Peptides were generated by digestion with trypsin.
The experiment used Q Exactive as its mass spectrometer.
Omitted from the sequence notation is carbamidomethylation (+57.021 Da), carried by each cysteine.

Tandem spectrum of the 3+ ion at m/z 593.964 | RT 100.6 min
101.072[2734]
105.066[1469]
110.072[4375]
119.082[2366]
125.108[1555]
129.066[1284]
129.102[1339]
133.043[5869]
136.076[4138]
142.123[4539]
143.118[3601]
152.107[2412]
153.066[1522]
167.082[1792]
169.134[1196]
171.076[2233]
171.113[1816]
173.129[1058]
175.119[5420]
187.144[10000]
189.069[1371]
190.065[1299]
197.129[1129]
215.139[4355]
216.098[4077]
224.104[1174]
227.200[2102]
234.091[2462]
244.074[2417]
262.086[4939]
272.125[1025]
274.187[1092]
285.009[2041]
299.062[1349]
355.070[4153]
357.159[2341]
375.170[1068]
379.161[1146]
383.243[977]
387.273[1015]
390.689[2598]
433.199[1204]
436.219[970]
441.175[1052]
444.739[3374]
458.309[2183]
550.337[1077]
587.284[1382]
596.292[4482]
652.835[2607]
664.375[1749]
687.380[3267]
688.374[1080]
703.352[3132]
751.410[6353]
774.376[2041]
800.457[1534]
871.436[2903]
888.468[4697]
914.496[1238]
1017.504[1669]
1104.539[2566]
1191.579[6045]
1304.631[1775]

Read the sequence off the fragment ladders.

A precursor at m/z 593.964 with charge 3+ means a neutral mass of 1778.870 Da.

y series, read from the C-terminus, starting from water plus a proton (19.018):
y1 175.119: +156.101 = R
y2 274.187: +99.068 = V
y3 387.273: +113.086 = L/I
y4 550.337: +163.064 = Y
y5 664.375: +114.038 = N
y6 751.410: +87.035 = S
y7 888.468: +137.058 = H
y8 1017.504: +129.036 = E
y9 1104.539: +87.035 = S
y10 1191.579: +87.040 = S
From the end of the y ladder to the whole peptide (MH+): 588.30 = a gap, not read here

Reading the b ions from the N-terminus, with a proton (1.007) as the start:
b2 215.139: +214.132 = possibly L/I + T
b3 375.170: +160.031 = C(+57.02)

b 375.170 plus y 1191.579 differs from the neutral mass plus two protons by 214.14 = possibly L/I + T

Combined: [214.132]C[214.14]SSEHSNYLVR. These steps give only the mass of each gap. Leu and Ile weigh the same, so both are written L.

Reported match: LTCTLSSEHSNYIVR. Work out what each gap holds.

- LT: calculated 214.132, observed 214.132
- TL: calculated 214.132, observed 214.14
Whole peptide: calculated 1778.862 Da, measured 1778.870.

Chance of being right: 0.99
Ions assigned:
187.144,a2
751.410,y6
1191.579,y10
133.043,imm(C(cam))
175.119,y1
262.086,int TC
888.468,y7
596.292,y10++
110.072,imm(H)
215.139,b2
136.076,imm(Y)
444.739,y7++
703.352,y12++
871.436,y7-NH3
652.835,y11++
1104.539,y9
234.091,int TC-CO
244.074,int TC-H2O
357.159,b3-H2O
664.375,y5
1017.504,y8
587.284,y10-H2O++
197.129,b2-H2O
274.187,y2
550.337,y4
375.170,b3
441.175,int SSEH
387.273,y3